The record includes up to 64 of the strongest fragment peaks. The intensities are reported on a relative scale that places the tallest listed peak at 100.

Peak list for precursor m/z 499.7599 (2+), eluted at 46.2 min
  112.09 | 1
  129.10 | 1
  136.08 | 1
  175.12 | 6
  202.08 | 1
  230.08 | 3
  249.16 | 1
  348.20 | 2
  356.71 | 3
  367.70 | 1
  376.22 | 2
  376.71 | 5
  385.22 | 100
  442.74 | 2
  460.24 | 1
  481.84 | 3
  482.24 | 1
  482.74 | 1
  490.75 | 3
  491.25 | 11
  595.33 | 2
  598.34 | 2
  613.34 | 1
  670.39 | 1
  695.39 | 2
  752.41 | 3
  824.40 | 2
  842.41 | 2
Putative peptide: NDGPGNIRR (prob. 0.99)
Modifications: none
Chemical formula: C39H67N17O14
Monoisotopic mass: 997.5053 Da
Error: -0.1 ppm
Share of listed intensity explained: 88%
Cleavages seen: 4 of 8
Interpreted peaks: 112.09 -> R-NH3 immonium, 175.12 -> y1, 202.08 -> a2, 230.08 -> b2, 348.20 -> y6-NH3++, 356.71 -> y6++, 376.71 -> y7-NH3++, 385.22 -> y7++, 442.74 -> y8++, 490.75 -> parent-H2O++, 491.25 -> parent-NH3++, 598.34 -> y5-NH3, 695.39 -> y6-NH3, 752.41 -> y7-NH3, 824.40 -> b8

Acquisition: Experimental condition: run type: standard. How were the ions fragmented? By HCD. The peptides are synthetic standards.